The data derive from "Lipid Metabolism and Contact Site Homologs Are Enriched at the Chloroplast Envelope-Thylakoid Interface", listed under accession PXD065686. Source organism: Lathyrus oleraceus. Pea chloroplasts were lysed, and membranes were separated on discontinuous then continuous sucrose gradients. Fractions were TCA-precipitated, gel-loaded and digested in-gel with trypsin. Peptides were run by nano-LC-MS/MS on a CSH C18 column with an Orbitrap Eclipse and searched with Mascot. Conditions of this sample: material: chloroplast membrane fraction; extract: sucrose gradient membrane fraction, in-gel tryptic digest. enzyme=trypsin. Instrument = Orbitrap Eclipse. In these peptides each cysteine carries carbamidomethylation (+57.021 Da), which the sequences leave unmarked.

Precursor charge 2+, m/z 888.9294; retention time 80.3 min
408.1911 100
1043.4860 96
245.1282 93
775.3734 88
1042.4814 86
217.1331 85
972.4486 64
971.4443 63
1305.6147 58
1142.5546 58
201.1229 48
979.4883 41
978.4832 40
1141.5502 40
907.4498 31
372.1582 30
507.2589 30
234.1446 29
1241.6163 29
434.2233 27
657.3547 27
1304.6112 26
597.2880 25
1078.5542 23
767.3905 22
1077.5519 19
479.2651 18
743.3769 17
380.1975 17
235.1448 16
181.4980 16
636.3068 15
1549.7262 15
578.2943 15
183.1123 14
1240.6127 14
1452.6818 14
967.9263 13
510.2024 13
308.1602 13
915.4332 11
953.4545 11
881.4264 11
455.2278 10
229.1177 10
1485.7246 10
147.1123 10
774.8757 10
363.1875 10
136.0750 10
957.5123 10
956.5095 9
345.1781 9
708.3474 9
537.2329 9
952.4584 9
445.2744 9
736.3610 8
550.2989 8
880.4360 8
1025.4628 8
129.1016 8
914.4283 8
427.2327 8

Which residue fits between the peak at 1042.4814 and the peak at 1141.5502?
Observed 99.0688, residue mass 99.0684, matched to valine (V).

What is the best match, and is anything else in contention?
- EVPFYVAGM[Oxidation]GLYAESK | 99%

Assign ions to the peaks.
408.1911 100 [PFY internal]
1043.4860 96 [y_10 iso1]
245.1282 93 [?]
775.3734 88 [?]
1042.4814 86 [y_10]
217.1331 85 [?]
972.4486 64 [y_9 iso1]
971.4443 63 [y_9]
1305.6147 58 [?]
1142.5546 58 [?]
201.1229 48 [a_2]
979.4883 41 [y_10-CH4SO iso1]
978.4832 40 [y_10-CH4SO]
1141.5502 40 [y_11]
907.4498 31 [y_9-CH4SO]
372.1582 30 [?]
507.2589 30 [VPFY internal]
234.1446 29 [y_2]
1241.6163 29 [?]
434.2233 27 [y_4]
657.3547 27 [?]
1304.6112 26 [y_12]
597.2880 25 [y_5]
1078.5542 23 [y_11-CH4SO iso1]
767.3905 22 [y_7]
1077.5519 19 [y_11-CH4SO]
479.2651 18 [?]
743.3769 17 [?]
380.1975 17 [?]
235.1448 16 [?]
181.4980 16 [?]
636.3068 15 [b_5]
1549.7262 15 [?]
578.2943 15 [PFYVA internal]
183.1123 14 [?]
1240.6127 14 [y_12-CH4SO]
1452.6818 14 [?]
967.9263 13 [?]
510.2024 13 [?]
308.1602 13 [b_3-H2O]
915.4332 11 [?]
953.4545 11 [?]
881.4264 11 [?]
455.2278 10 [b_4-H2O]
229.1177 10 [b_2]
1485.7246 10 [?]
147.1123 10 [y_1]
774.8757 10 [y_14^2]
363.1875 10 [y_3]
136.0750 10 [imm Y]
957.5123 10 [?]
956.5095 9 [?]
345.1781 9 [y_3-H2O]
708.3474 9 [?]
537.2329 9 [?]
952.4584 9 [?]
445.2744 9 [?]
736.3610 8 [?]
550.2989 8 [?]
880.4360 8 [?]
1025.4628 8 [y_10-NH3]
129.1016 8 [y_1-H2O]
914.4283 8 [y_8]
427.2327 8 [?]

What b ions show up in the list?
b2 and b5.